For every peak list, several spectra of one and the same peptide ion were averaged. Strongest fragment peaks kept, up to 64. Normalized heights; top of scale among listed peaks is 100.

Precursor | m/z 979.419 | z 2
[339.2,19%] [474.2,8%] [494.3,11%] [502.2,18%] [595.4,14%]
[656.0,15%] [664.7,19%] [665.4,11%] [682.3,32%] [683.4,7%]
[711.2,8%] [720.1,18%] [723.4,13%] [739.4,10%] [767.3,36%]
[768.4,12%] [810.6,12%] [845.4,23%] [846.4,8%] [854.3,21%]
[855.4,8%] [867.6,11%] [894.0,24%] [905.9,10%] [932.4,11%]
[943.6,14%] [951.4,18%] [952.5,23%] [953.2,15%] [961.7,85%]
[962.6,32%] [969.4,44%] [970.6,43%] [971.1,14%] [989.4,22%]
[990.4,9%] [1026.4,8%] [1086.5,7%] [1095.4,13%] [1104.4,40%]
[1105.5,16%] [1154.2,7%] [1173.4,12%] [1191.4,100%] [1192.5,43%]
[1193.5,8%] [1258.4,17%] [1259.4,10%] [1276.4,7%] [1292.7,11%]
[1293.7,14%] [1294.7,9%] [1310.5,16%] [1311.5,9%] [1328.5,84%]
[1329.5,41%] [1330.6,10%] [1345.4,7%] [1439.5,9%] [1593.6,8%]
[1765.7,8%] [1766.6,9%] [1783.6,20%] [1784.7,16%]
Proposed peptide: Q(-17.03)LNYQHSDGSYSTFGDR (prob. 0.99)
PTMs: cyclisation to pyroglutamate on Q1; Elemental formula: C84H116N24O31; Calculated monoisotopic mass: 1956.8238 Da; Explained intensity: 69%; Protein match: Alpha-1-macroglobulin (A1m, Q63041); Species: Rattus norvegicus; Order taken from the database: Q1-L2, F14-D16
Fragment matches: [(339.2, "b3"), (474.2, "a4"), (494.3, "y4"), (502.2, "b4"), (595.4, "y5"), (664.7, "y12²⁺"), (682.3, "y6"), (683.4, "y6 iso1"), (739.4, "a6"), (767.3, "b6"), (768.4, "b6 iso1"), (810.6, "y14²⁺"), (845.4, "y7"), (846.4, "y7 iso1"), (854.3, "b7"), (855.4, "b7 iso1"), (867.6, "y15²⁺"), (932.4, "y8"), (951.4, "b8-H2O"), (969.4, "b8"), (989.4, "y9"), (990.4, "y9 iso1"), (1026.4, "b9"), (1086.5, "y10-H2O"), (1095.4, "b10-H2O"), (1104.4, "y10"), (1105.5, "y10 iso1"), (1173.4, "y11-H2O"), (1191.4, "y11"), (1192.5, "y11 iso1"), (1258.4, "b11-H2O"), (1259.4, "b11-H2O iso1"), (1276.4, "b11"), (1310.5, "y12-H2O"), (1328.5, "y12"), (1329.5, "y12 iso1"), (1345.4, "b12-H2O"), (1439.5, "y13-NH3"), (1593.6, "b14-H2O"), (1765.7, "b16-H2O"), (1766.6, "b16-H2O iso1"), (1783.6, "b16"), (1784.7, "b16 iso1")]

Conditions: The sample comes from Rattus norvegicus. The data were collected using CID fragmentation. Fragments were measured at unit resolution, so match them within 0.5 m/z.